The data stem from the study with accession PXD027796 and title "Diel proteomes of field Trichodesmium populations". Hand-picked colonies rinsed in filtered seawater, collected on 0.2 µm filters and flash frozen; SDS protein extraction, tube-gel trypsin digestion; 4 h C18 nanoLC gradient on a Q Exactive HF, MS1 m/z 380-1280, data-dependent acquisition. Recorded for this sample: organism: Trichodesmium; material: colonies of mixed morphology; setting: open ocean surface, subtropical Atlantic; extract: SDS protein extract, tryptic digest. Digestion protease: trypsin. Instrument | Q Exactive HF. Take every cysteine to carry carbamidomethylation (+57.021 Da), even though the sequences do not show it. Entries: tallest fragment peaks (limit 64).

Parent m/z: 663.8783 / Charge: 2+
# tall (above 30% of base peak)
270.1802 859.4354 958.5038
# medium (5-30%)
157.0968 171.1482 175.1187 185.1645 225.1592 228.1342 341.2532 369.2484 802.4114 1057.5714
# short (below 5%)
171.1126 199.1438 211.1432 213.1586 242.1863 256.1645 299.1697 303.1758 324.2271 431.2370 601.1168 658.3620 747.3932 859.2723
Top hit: VGLVVGGSNLQQR, probability 99%
Mods: none; Chemical formula: C56H99N19O18; Theoretical neutral mass: 1325.7415 Da; Bond coverage: 9 of 12; Measured neutral mass: 1325.742 Da; Order not fixed by the main ion series: V1-G2, G7-S8, N9-L10
Fragment matches: y8 = 859.44; y9 = 958.50; b3 = 270.18; b4 = 369.25; a4 = 341.25; y7 = 802.41; y10 = 1057.57; y1 = 175.12; int. LV-CO = 185.16; int. VV-CO = 171.15; int. NL = 228.13; b2 = 157.10; int. VV = 199.14; int. VVG = 256.16; y5 = 658.36; y3 = 431.24; y2 = 303.18; int. LV = 213.16; a3 = 242.19; int. GL = 171.11